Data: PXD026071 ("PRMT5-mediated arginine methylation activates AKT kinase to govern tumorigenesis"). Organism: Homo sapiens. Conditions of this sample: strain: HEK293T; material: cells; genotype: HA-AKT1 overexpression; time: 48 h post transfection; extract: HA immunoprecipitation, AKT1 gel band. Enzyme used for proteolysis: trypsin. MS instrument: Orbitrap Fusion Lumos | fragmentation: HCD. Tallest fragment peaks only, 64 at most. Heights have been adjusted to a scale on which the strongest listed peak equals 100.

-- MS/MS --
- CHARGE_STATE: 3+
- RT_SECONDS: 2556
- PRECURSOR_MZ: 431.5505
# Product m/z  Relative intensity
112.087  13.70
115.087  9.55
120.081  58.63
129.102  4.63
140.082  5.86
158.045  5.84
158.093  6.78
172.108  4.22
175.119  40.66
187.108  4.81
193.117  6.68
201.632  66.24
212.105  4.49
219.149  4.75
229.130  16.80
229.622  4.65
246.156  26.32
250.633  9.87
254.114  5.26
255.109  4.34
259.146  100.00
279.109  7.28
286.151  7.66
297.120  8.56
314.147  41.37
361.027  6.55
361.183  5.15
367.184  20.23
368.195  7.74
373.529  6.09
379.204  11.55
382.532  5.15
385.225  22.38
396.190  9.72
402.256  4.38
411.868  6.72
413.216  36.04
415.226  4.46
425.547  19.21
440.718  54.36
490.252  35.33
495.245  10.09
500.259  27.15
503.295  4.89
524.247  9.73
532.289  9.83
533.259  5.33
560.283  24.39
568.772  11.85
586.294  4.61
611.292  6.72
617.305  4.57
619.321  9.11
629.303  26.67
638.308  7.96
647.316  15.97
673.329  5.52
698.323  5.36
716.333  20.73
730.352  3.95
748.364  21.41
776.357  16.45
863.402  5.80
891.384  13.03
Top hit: (fo)-ERVFSEDRAR (prob. 90%)
Formula: C53H85N19O19 | Calculated mass: 1291.6269 Da | Intensity explained: 80% | Cleavages seen: 9 of 9 | Species: Homo sapiens | Precursor neutral mass: 1291.630 Da | Order not fixed by the main ion series: none
Peak identities: 175.119 is y(1) | 246.156 is y(2) | 402.256 is y(3) | 201.632 is y(3)++ | 259.146 is y(4)++ | 367.184 is y(6)++ | 440.718 is y(7)++ | 490.252 is y(8)++ | 379.204 is y(9)+++ | 158.045 is b(1) | 314.147 is b(2) | 413.216 is b(3) | 560.283 is b(4) | 647.316 is b(5) | 776.357 is b(6) | 891.384 is b(7) | 524.247 is b(8)++ | 158.093 is y(1)-NH3 | 229.130 is y(2)-NH3 | 193.117 is y(3)-NH3++ | 500.259 is y(4)-NH3 | 250.633 is y(4)-NH3++ | 716.333 is y(6)-NH3 | 863.402 is y(7)-NH3 | 297.120 is b(2)-NH3 | 396.190 is b(3)-NH3 | 629.303 is b(5)-H2O | 286.151 is a(2) | 532.289 is a(4) | 619.321 is a(5) | 748.364 is a(6) | 425.547 is precursor-H2O+++ | 112.087 is imm R-NH3 | 120.081 is imm F